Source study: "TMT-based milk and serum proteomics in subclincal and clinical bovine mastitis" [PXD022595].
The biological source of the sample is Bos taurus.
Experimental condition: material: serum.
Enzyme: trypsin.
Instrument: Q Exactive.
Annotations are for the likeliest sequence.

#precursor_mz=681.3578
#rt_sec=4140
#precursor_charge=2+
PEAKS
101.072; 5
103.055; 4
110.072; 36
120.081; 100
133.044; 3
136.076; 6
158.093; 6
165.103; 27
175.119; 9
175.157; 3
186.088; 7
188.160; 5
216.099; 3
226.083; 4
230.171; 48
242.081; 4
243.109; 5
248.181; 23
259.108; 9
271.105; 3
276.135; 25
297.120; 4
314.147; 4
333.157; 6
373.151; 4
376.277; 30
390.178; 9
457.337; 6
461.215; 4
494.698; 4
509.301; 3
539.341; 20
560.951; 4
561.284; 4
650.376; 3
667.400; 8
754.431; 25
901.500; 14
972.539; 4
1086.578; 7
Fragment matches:
  376.277 y1
  539.341 y2
  667.400 y3
  754.431 y4
  901.500 y5
  972.539 y6
  1086.578 y7
  276.135 b2
  390.178 b3
  461.215 b4
  650.376 y3-NH3
  259.108 b2-NH3
  373.151 b3-NH3
  158.093 internal NA-CO
  186.088 internal NA
  216.099 internal SQ
  243.109 internal QN
  314.147 internal QNA
  333.157 internal NAF
  101.072 immonium Q
  120.081 immonium F
  136.076 immonium Y
  230.171 cleaved tag
Possible sequences:
1. FQNAFSQYK(tmt) (0.99)
Modifications: a TMT 6/10/11-plex tag on K9
Share of listed intensity explained: 71%
Backbone bonds with an ion: 7 of 8
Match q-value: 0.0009